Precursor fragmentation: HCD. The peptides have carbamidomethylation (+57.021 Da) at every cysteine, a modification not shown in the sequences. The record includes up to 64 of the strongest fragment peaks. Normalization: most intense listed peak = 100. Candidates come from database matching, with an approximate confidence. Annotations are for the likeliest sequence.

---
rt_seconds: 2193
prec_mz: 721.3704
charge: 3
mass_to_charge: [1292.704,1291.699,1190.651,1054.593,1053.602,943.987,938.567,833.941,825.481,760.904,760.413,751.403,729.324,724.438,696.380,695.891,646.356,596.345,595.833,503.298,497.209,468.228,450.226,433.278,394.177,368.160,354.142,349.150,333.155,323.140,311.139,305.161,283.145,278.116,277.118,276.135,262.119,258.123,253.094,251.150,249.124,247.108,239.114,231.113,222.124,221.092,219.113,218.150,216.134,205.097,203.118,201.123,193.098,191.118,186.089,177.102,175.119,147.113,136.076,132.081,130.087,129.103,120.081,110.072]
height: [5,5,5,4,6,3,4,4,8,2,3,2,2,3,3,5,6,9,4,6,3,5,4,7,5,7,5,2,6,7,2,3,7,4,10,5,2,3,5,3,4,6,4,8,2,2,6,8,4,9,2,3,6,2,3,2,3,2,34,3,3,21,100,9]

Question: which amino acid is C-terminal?
Lysine [K].

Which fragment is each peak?
y1: 147.113
y2: 218.150
y4: 433.278
y5: 596.345
y6: 724.438
y7: 825.481
y8: 938.567
y9: 1053.602
y10: 1190.651
y10^2: 595.833
y11: 1291.699
y11^2: 646.356
y12^2: 695.891
y13^2: 760.413
y14^2: 833.941
y16^2: 943.987
b3: 276.135
b4: 333.155
y1-18: 129.103
y1-17: 130.087
y2-17: 201.123
y13-18^2: 751.403
b3-18: 258.123
a4: 305.161
int. FG-28: 177.102
int. AF-28: 191.118
int. GY-28: 193.098
int. FG: 205.097
int. SK: 216.134
int. AF: 219.113
int. GY: 221.092
int. TH: 239.114
int. FE-28: 249.124
int. HD: 253.094
int. FE: 277.118
int. YF-28: 283.145
int. YF: 311.139
int. THD: 354.142
int. FGY: 368.160
immonium H: 110.072
immonium F: 120.081
immonium Y: 136.076
y11+i: 1292.704

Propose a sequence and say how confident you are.
GAFGYFEVTHDITKYSKAK
Estimated confidence: 99%

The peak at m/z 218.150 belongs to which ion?
Peak at m/z 218.150, assigned y2: the last 2 residues (AK), charge 1+.

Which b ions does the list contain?
b3 and b4.

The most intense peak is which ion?
Ion immonium F is the peak at m/z 120.081: the immonium ion of phenylalanine.

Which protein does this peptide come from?
Catalase (CAT, P04040), residues 80 to 98.